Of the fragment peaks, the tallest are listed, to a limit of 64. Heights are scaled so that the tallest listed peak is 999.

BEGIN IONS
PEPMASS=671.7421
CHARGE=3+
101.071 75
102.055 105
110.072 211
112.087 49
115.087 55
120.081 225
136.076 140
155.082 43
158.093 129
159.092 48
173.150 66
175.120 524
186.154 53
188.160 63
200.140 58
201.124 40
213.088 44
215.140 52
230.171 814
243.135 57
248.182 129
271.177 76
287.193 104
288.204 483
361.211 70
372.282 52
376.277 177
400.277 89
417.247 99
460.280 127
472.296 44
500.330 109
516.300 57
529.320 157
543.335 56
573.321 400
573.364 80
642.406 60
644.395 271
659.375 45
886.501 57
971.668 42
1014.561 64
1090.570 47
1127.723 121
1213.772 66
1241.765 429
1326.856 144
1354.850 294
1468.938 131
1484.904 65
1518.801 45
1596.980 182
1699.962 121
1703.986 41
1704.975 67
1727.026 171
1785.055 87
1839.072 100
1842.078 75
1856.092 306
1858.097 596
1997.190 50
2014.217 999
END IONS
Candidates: {"(tmt)-GLELK(tmt)QNLIEELR": "secure, 99%"}
Modified residues: a TMT 6/10/11-plex tag on the N-terminus and a TMT 6/10/11-plex tag on K5; Chemical formula: C84[13C]8H159N21[15N]2O26; Calculated mass: 2012.2036 Da; Intensity explained: 46%; Cleavages seen: 11 of 12; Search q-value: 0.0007; Protein's organism: Homo sapiens
Peak assignments: {"101.071": "imm. Q", "102.055": "imm. E", "112.087": "imm. R-NH3", "158.093": "y1-NH3", "175.120": "y1", "230.171": "tag ion", "271.177": "y2-NH3", "287.193": "b1", "288.204": "y2", "372.282": "a2", "400.277": "b2", "417.247": "y3", "500.330": "b5²⁺", "529.320": "b3", "642.406": "b4", "659.375": "y5", "886.501": "y7", "1014.561": "y8", "1127.723": "b6", "1213.772": "a7", "1241.765": "b7", "1326.856": "a8", "1354.850": "b8", "1484.904": "y10", "1596.980": "b10", "1727.026": "y12"}

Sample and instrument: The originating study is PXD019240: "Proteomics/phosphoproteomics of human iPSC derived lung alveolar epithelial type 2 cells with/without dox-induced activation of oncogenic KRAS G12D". The sample under study is from Homo sapiens. The sample: strain: iPSC line with NKX2-1 GFP and SFTPC tdTomato reporters; material: iPSC-derived alveolar epithelial type 2 cells; genotype: doxycycline-inducible KRAS G12D in AAVS1; extract: whole proteome; tmt mix: doxycycline vs vehicle. Proteolysis was carried out with trypsin. Data acquired on Q Exactive HF-X. Where isotope peaks gave a fragment's charge, it was converted to its singly charged m/z.